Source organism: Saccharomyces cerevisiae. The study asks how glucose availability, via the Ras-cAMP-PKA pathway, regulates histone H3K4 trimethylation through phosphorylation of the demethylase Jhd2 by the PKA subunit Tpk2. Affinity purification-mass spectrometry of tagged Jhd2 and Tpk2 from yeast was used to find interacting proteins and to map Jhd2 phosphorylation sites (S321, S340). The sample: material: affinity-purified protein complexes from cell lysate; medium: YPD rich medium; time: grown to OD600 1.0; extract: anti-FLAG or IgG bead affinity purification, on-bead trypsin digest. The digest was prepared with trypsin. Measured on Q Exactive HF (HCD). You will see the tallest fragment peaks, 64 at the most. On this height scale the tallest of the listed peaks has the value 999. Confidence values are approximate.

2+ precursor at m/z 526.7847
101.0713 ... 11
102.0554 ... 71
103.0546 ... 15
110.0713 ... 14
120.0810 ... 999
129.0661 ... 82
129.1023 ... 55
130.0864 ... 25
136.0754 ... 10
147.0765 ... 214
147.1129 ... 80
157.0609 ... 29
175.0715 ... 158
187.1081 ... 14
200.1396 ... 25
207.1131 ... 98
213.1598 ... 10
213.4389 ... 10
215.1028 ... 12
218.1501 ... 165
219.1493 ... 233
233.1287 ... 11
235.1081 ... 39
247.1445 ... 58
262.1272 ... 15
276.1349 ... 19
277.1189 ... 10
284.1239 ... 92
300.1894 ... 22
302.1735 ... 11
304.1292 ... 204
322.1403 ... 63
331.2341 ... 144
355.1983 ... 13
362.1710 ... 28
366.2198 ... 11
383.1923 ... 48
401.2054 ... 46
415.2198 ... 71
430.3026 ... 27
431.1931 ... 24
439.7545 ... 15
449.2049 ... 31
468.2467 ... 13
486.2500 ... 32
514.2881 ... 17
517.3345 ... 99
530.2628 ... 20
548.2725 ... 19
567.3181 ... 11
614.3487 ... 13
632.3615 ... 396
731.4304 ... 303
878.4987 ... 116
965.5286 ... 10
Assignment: SSFVDSVIAK (99%)
Molecular formula: C47H77N11O16
Theoretical neutral mass: 1051.5550 Da
Precursor mass error: -0.1 ppm
Backbone bonds with an ion: 9 of 9
Protein: Ribosome-associated complex subunit SSZ1 (SSZ1, P38788)
Protein positions: 313-322
Organism: Saccharomyces cerevisiae
Observed mass: 1051.555 Da
Assigned peaks:
m/z 120.08: immonium F
m/z 632.36: y6
m/z 731.43: y7
m/z 219.15: int. FV-CO
m/z 147.08: a2
m/z 304.13: b3-H2O
m/z 218.15: y2
m/z 175.07: b2
m/z 331.23: y3
m/z 878.50: y8
m/z 517.33: y5
m/z 207.11: int. SF-CO
m/z 147.11: y1
m/z 415.22: int. DSVI
m/z 322.14: b3
m/z 247.14: int. FV
m/z 129.10: y1-H2O
m/z 401.21: int. VDSV
m/z 235.11: int. SF
m/z 449.20: int. SFVD
m/z 157.06: b2-H2O
m/z 362.17: int. FVD
m/z 430.30: y4
m/z 130.09: y1-NH3
m/z 200.14: y2-H2O
m/z 300.19: int. SVI
m/z 439.75: y8^2
m/z 187.11: int. SV
m/z 614.35: y6-H2O
m/z 215.10: int. VD
m/z 366.22: y7^2
m/z 965.53: y9
m/z 213.16: int. VI